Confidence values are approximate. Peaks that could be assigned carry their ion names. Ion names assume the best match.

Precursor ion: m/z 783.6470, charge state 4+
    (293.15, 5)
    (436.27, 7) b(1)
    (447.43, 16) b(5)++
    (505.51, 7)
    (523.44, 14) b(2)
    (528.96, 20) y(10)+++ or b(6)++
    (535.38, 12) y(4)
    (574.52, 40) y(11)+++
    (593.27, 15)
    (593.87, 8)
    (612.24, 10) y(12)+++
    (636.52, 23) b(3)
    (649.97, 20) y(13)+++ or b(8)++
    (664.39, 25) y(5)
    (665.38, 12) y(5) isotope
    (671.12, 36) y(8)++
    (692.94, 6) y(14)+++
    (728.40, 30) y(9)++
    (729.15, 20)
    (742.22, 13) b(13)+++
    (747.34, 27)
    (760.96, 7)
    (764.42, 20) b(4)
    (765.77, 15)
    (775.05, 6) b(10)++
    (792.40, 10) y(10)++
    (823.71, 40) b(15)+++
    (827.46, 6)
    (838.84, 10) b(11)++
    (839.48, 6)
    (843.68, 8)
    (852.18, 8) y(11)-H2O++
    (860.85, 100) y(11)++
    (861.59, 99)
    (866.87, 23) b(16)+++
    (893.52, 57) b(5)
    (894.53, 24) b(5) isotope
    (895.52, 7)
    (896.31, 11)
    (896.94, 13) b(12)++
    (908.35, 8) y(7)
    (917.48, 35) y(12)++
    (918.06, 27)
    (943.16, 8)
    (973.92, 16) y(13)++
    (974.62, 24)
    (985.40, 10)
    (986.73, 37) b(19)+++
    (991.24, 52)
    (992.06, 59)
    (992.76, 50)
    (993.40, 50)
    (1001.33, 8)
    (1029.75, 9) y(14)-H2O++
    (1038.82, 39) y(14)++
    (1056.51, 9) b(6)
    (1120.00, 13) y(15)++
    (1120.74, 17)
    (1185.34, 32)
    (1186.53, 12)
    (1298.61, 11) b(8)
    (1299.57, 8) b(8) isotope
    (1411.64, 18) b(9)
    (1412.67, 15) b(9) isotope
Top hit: (+304.21)-MSIQEYELIHQDK(+304.21)EDESC(+57.02)LR (99%)
PTMs: a TMTpro tag on the N-terminus, a TMTpro tag on K13 and carbamidomethylation on C18
Calculated monoisotopic mass: 3130.5560 Da
Bonds covered: 16 of 19
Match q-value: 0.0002
Source protein: Phosducin (Pdc, Q9QW08)
Position in protein: 70-89

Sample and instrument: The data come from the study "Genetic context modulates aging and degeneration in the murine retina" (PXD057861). Species: Mus musculus. Experimental condition: material: retina; mixed conditions: nine mouse strains at 4, 12 and 18 months, both sexes, plus pooled carrier channel. Proteins were proteolysed with trypsin. Mass spectrometer Orbitrap Eclipse, fragmentation CID. Fragments were measured at unit resolution, so match them within 0.5 m/z.